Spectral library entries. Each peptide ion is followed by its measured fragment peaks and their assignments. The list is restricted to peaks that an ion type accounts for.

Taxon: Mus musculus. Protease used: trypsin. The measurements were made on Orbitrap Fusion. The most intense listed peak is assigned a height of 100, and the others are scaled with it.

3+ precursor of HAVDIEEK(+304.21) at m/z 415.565
110.072 51 imm H
171.113 6 internal AV
181.109 40 a2
209.104 89 b2
226.164 6 y1^2+
286.140 7 internal AVD
290.162 24 b3-H2O
305.216 19 intact tag
308.173 18 b3
405.189 9 b4-H2O
423.200 100 b4
451.322 57 y1
508.289 14 a5
536.286 8 b5
562.353 14 y2-H2O
580.365 14 y2
Confidence: 0.99

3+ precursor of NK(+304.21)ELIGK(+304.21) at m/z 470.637
215.140 10 internal EL-CO
243.135 6 internal EL
265.667 14 b2-NH3^2+
274.181 9 b2^2+
305.215 62 intact tag
330.188 5 b3-NH3^2+
338.702 31 b3^2+
451.321 19 y1
508.343 100 y2
519.360 6 a2
530.330 3 b2-NH3
547.354 92 b2
562.353 7 internal K(+304.21)E
621.428 35 y3
648.402 13 a3
659.368 5 b3-NH3
676.397 58 b3
734.513 4 y4
761.488 5 a4
789.483 7 b4
Confidence: 0.95

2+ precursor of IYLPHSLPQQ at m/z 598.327
110.072 12 imm H
136.076 85 imm Y
147.077 45 y1
183.150 3 internal LP-CO
198.124 8 internal PQ-CO
207.088 7 internal HS-H2O
207.125 19 internal PH-CO
211.145 3 internal LP
225.099 15 internal HS
226.119 43 internal PQ
235.120 83 internal PH
249.161 100 a2
257.125 17 y2-H2O
258.109 16 y2-NH3
275.136 6 y2
277.156 48 b2
304.141 25 internal PHS-H2O
320.173 9 internal HSL-H2O
322.152 28 internal PHS
338.184 9 internal HSL
348.204 8 internal LPH
355.162 30 y3-NH3
372.189 39 y3
390.240 3 b3
435.236 32 internal LPHS
485.273 3 y4
511.268 5 internal YLPH
624.352 4 b5
660.347 5 internal PHSLPQ
683.389 7 a6
693.373 17 b6-H2O
709.364 6 y6
711.384 16 b6
789.391 3 y7-NH3
806.416 6 y7
806.458 4 b7-H2O
824.468 5 b7
Confidence: 0.99

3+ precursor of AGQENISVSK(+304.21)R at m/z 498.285
175.120 26 y1
186.088 24 internal GQ
226.083 6 internal EN-H2O
240.099 8 b3-NH3
244.094 9 internal EN
257.125 11 b3
258.109 6 internal QE
315.131 5 internal GQE
347.731 17 y3^2+
397.266 24 y4^2+
431.777 5 y5-H2O^2+
440.782 100 y5^2+
545.833 6 y7-NH3^2+
554.346 57 y7^2+
609.862 9 y8-H2O^2+
610.356 4 y8-NH3^2+
618.867 54 y8^2+
674.383 14 y9-NH3^2+
677.429 13 y3-NH3
682.896 5 y9^2+
702.894 8 y10-NH3^2+
711.407 11 y10^2+
863.528 6 y5-NH3
880.556 10 y5
Confidence: 0.99

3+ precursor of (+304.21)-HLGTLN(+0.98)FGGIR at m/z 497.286
110.072 16 imm H
120.081 19 imm F
175.119 30 y1
221.641 36 b1^2+
262.120 11 internal FGG
278.183 6 b2^2+
305.215 30 intact tag
306.694 43 b3^2+
348.213 33 b4-H2O^2+
377.147 10 internal N(+0.98)FGG
385.221 17 y4-NH3
402.247 29 y4
414.280 42 a1
442.275 100 b1
471.274 9 b6^2+
532.289 12 y5-NH3
549.316 81 y5
555.360 9 b2
647.314 9 y6-NH3
664.344 32 y6
777.427 12 y7
878.476 15 y8
935.497 26 y9
Confidence: 0.99